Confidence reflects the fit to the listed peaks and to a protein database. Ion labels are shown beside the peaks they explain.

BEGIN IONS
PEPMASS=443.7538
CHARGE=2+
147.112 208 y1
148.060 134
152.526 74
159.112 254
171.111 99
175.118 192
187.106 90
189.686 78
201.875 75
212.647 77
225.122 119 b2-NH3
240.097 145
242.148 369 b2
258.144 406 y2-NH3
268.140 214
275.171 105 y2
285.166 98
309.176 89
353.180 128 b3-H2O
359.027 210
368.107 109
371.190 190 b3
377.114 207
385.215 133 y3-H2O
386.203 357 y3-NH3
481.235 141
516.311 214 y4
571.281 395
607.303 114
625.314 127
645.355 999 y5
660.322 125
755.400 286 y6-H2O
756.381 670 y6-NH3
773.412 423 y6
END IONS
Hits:
* IQELQQK | 99%
PTMs: none
Formula: C38H67N11O13
Calculated monoisotopic mass: 885.4920 Da
Share of listed intensity explained: 60%
Neutral mass: 885.493 Da
Stretches of unproven order: L4-Q5

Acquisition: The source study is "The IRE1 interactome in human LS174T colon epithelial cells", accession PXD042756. Taxonomy: Homo sapiens. Digested with trypsin. Acquisition instrument: Q Exactive. Where isotope peaks gave a fragment's charge, it was converted to its singly charged m/z.